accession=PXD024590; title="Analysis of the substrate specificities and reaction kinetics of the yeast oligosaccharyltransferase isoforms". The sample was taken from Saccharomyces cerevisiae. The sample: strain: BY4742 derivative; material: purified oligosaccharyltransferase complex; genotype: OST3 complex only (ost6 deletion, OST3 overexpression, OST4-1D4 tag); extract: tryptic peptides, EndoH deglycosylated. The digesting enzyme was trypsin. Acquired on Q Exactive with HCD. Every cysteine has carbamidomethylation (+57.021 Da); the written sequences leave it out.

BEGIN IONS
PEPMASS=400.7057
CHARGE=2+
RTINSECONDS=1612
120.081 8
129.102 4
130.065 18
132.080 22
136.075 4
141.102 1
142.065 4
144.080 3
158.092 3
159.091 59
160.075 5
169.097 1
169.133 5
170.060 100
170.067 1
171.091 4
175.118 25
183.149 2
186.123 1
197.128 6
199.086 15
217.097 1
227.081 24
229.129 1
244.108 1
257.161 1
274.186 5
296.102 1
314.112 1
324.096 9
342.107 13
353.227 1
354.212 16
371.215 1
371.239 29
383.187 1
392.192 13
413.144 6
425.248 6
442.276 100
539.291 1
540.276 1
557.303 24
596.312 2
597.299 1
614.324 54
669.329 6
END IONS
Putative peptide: WGDAPVR
Posterior probability: 99%
Next best: none found
Mods: none; Error: -1.0 ppm; Explained intensity: 58%; Bonds covered: 6 of 6; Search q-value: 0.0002; Species: Saccharomyces cerevisiae; Measured neutral mass: 799.397 Da; Stretches of unproven order: none
Ions assigned:
- 442.276: y4
- 159.091: Imm-W
- 614.324: y6
- 371.239: y3
- 175.118: y1
- 557.303: y5
- 354.212: y3-NH3
- 392.192: prec-NH3^2
- 425.248: y4-NH3
- 197.128: int. PV
- 169.133: int. PV-CO
- 274.186: y2
- 158.092: y1-NH3
- 596.312: y6-H2O
- 353.227: y3-H2O
- 540.276: y5-NH3
- 141.102: int. AP-CO
- 539.291: y5-H2O
- 244.108: b2
- 257.161: y2-NH3
- 597.299: y6-NH3
- 169.097: int. AP